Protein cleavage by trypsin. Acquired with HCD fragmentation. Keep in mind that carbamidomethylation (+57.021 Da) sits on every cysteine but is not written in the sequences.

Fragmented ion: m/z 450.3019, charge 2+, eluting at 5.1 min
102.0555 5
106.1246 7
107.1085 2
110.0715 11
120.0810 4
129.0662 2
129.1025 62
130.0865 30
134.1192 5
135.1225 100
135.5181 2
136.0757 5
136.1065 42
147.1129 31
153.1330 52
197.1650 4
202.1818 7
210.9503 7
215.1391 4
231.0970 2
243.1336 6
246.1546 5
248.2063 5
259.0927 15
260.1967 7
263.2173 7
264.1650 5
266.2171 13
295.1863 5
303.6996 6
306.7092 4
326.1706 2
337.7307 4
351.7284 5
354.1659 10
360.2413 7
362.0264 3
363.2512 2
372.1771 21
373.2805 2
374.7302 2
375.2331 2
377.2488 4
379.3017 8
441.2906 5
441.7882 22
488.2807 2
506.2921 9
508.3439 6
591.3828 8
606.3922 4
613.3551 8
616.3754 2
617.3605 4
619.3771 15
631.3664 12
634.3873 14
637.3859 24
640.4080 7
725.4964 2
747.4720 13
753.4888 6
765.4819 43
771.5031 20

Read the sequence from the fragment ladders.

The precursor at m/z 450.3019 with charge 2+ has a neutral mass of 898.589 Da.

In the y series, reading runs from the C-terminus and begins at water plus a proton (19.018):
y1 153.1330: +134.1152 = K(+6.02)
y2 266.2171: +113.0841 = L/I
y? 765.4819: +499.2648 = an unassigned stretch
Beyond the last y ion, up to the whole peptide (MH+): 134.11 = K(+6.02)

From a start of one proton (1.007), the b ions read from the N-terminal end:
b? 264.1650: +263.1577 = an unassigned stretch
b? 377.2488: +113.0838 = L/I
b? 634.3873: +257.1385 = possibly E + K, or R + T
b? 747.4720: +113.0847 = L/I
MH+ - H2O - last b ion: 134.11 = K(+6.02)

Across the two ladders, b 264.1650 to the complement of y 765.4819: 129.04 = E

From these steps alone: K(+6.02)EL[257.1385 Da]LK(+6.02). Read L as L or I.

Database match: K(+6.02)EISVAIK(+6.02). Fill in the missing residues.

The gap of 257.1385 is SVA, calculated 257.138.
Calculated mass 898.589 Da; observed 898.589 Da.

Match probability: 99%
Annotation: immonium E (102.0555), y1-H2O (135.1225), y1-NH3 (136.1065), y1 (153.1330), b2-H2O (246.1546), y2-H2O (248.2063), b2 (264.1650), y2 (266.2171), y7-NH3^2 (374.7302), b3 (377.2488), precursor-NH3^2 (441.7882), a6 (606.3922), b6-H2O (616.3754), b6-NH3 (617.3605), b6 (634.3873), b7 (747.4720), y7 (765.4819)